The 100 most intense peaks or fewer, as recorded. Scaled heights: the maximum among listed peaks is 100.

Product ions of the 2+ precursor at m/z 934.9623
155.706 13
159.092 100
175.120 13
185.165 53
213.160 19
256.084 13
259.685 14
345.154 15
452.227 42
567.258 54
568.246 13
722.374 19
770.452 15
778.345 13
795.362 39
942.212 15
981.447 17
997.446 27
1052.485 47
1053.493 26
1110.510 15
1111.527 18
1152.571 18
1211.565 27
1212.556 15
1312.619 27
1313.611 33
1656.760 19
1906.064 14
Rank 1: VIGTWTTIC(cam)DEGFEIK
Confidence in the match: 90%
Not ruled out: -
Modified residues: carbamidomethylation on C9
Error: +4.0 ppm
Share of listed intensity explained: 43%
Cleavages seen: 5 of 15
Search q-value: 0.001
Order not shown by the fragments: V1-I2, G3-W5, I8-D10, E11-K16
Matched peaks:
imm. W 159.092
a2+ 185.165
b2+ 213.160
int. GTW 345.154
y6+ 722.374
y9+ 1110.510
y10+ 1211.565
y11+ 1312.619
y11+ 13C 1313.611
y14+ 1656.760

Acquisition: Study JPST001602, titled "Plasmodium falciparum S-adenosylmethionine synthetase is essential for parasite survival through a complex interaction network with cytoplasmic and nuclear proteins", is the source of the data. Recorded for this sample: organism: Plasmodium falciparum; strain: NF54; extract: streptavidin pull-down of biotinylated proteins; method: nanoLC-MS/MS Orbitrap Exploris 480 DDA positive mode. Proteins were cut into peptides with trypsin. The fragments were produced by HCD.